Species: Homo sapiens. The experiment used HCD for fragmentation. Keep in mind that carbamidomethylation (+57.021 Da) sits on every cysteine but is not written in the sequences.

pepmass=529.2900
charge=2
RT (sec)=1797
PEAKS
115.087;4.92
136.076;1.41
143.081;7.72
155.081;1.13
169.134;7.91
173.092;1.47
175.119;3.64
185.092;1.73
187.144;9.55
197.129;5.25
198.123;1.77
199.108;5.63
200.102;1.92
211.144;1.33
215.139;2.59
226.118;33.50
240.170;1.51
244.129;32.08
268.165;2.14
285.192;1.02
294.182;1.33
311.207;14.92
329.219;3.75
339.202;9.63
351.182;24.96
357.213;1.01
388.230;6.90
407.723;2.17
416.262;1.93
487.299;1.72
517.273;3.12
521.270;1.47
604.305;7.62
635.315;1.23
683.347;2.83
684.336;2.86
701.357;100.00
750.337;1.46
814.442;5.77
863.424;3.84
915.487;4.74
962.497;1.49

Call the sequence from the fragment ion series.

Charge 2+ and m/z 529.2900 put the neutral mass of the precursor at 1056.565 Da.

The y ladder begins at 19.018 (water plus a proton) and is read from the C-terminus:
y1 175.119: +156.101 = R
y? 388.230: +213.111 = a gap that could be G + R, or N + V
y? 517.273: +129.043 = E
y? 604.305: +87.032 = S
y? 701.357: +97.052 = P
y? 814.442: +113.085 = L/I
y? 915.487: +101.045 = T
The whole peptide (MH+) lies 142.09 above the last y ion, matching maybe A + A

b ladder, starting at 1.007 for a proton, read from the N-terminus:
b2 143.081: +142.074 = maybe A + A
b3 244.129: +101.048 = T
b4 357.213: +113.084 = L/I

Putting the steps together: <gap 142.074>TLPSE<gap 213.111>R. This is not a full sequence. L stands for leucine or isoleucine, which have the same mass.

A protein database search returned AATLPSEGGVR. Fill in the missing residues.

142.074 = AA (calculated 142.074)
213.111 = GGV (calculated 213.111)
Its calculated mass is 1056.556 Da, and the precursor gives 1056.565.

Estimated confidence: 0.90
Marked peaks: a2 115.087; b2 143.081; internal AT-H2O 155.081; internal AT 173.092; y1 175.119; internal PS 185.092; internal TL-CO 187.144; internal TL-H2O 197.129; internal LP 211.144; internal TL 215.139; b3-H2O 226.118; b3 244.129; a4 329.219; b4-H2O 339.202; y7 2+ 351.182; b4 357.213; y4 388.230; y8 2+ 407.723; y5 517.273; y6 604.305; y7-H2O 683.347; y7-NH3 684.336; y7 701.357; y8 814.442; y9 915.487